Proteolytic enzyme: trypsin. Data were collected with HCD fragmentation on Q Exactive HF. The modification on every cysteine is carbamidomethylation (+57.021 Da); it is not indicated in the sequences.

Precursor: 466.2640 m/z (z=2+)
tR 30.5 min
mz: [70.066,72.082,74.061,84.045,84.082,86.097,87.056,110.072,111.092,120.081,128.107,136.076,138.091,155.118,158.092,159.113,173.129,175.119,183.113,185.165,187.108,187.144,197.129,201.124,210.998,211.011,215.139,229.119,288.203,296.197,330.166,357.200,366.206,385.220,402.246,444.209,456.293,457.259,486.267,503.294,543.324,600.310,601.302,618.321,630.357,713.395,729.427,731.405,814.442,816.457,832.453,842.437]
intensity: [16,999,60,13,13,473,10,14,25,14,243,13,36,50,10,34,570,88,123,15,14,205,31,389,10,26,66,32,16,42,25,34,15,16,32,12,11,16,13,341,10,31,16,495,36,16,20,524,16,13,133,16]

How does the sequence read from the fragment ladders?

The precursor ion at m/z 466.2640 carries charge 2+, so its neutral mass is 930.513 Da.

The y-ion series, read from the C-terminus, with a start of 19.018 (water plus a proton):
y1 175.119: +156.101 = R
y2 288.203: +113.084 = L/I
y3 402.246: +114.043 = N
y4 503.294: +101.048 = T
y5 618.321: +115.027 = D
y6 731.405: +113.084 = L/I
y7 832.453: +101.048 = T
Remainder from the last y ion to MH+: 99.07 = V

The peptide that matches is VTLDTNLR, with a calculated mass of 930.513 Da. Note that the steps do not separate L from I.

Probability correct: 99%
Annotation:
  175.119 y1
  288.203 y2
  402.246 y3
  503.294 y4
  618.321 y5
  731.405 y6
  366.206 y6²⁺
  832.453 y7
  201.124 b2
  158.092 y1-NH3
  385.220 y3-NH3
  486.267 y4-NH3
  600.310 y5-H2O
  713.395 y6-H2O
  357.200 y6-H2O²⁺
  814.442 y7-H2O
  183.113 b2-H2O
  296.197 b3-H2O
  173.129 a2
  457.259 precursor-H2O²⁺
  187.144 int. TL-CO
  197.129 int. TL-H2O
  215.139 int. TL
  229.119 int. LD
  330.166 int. TLD
  444.209 int. LDTN
  72.082 immonium V
  74.061 immonium T
  86.097 immonium L/I
  87.056 immonium N